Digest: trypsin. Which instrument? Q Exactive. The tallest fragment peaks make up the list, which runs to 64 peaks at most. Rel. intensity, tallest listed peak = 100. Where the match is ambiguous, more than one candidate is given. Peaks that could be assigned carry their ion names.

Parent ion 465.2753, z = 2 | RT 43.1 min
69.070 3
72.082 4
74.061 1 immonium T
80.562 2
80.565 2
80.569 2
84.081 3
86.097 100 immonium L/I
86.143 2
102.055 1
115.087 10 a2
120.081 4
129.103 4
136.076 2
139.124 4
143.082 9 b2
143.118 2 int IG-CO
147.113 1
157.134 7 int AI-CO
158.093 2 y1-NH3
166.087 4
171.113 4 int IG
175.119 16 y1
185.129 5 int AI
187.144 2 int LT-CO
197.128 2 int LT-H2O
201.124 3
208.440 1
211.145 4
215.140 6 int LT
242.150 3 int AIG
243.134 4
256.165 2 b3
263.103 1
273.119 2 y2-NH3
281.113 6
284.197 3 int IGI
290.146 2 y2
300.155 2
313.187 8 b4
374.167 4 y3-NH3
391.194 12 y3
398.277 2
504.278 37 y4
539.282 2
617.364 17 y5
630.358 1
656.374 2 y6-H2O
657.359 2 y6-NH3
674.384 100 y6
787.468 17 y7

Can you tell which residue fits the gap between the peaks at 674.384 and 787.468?
Spacing 113.084 -> leucine or isoleucine (L/I), residue mass 113.084.

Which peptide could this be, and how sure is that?
AAIGILTDR 99%

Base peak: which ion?
Identity of m/z 674.384: y6 - the last 6 residues (GILTDR), charge 1+.